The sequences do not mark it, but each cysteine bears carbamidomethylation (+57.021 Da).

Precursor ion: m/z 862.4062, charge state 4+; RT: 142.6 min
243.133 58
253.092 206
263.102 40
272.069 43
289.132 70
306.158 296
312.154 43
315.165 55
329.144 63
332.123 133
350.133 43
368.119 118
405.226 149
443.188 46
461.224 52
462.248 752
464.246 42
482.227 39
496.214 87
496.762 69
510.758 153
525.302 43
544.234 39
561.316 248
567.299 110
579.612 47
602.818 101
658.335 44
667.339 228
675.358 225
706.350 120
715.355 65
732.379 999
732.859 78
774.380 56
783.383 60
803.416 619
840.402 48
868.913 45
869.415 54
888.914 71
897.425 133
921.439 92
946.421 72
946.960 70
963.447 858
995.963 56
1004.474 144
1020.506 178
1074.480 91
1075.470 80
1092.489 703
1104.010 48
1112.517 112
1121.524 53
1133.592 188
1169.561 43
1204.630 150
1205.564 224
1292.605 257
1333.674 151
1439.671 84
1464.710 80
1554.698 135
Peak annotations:
  306.16 y2
  405.23 y3
  462.25 y4
  561.32 y5
  675.36 y6
  732.38 y7
  803.42 y8
  963.45 y9
  482.23 y9(2+)
  1092.49 y10
  1205.56 y11
  1292.61 y12
  1439.67 y13
  1554.70 y14
  253.09 b2
  368.12 b3
  496.21 b4
  706.35 b6
  921.44 b8
  461.22 b8(2+)
  1020.51 b9
  510.76 b9(2+)
  1133.59 b10
  567.30 b10(2+)
  1204.63 b11
  602.82 b11(2+)
  1333.67 b12
  667.34 b12(2+)
  1464.71 b13
  732.86 b13(2+)
  783.38 b14(2+)
  840.40 b15(2+)
  868.91 b16(2+)
  579.61 b16(3+)
  897.43 b17(2+)
  946.96 b18(2+)
  1004.47 b19(2+)
  1121.52 b21(2+)
  289.13 y2-17
  658.34 y6-17
  715.36 y7-17
  946.42 y9-17
  1074.48 y10-18
  1075.47 y10-17
  774.38 b14-18(2+)
  888.91 b17-17(2+)
  995.96 b19-17(2+)
  1112.52 b21-18(2+)
  1169.56 b22-17(2+)
  243.13 int. LE
  263.10 int. DF
  315.17 int. SQV
  329.14 int. GGVD
  332.12 int. DFS-18
  350.13 int. DFS
  525.30 int. PISQV
  869.42 b16(2+) M+1
Hits:
- DHDKPISQVLAEMTNGGVDFSLECAGNVGVMR, secure
Chemical formula: C144H232N42O50S3 | Calculated mass: 3445.6065 Da | Bonds covered: 27 of 31 | Order not shown by the fragments: D1-H2, P5-I6, S7-Q8, M31-R32

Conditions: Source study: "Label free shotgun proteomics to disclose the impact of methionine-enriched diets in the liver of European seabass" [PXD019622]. The material is from Dicentrarchus labrax. Enzyme: trypsin. Spectrometer: Q Exactive.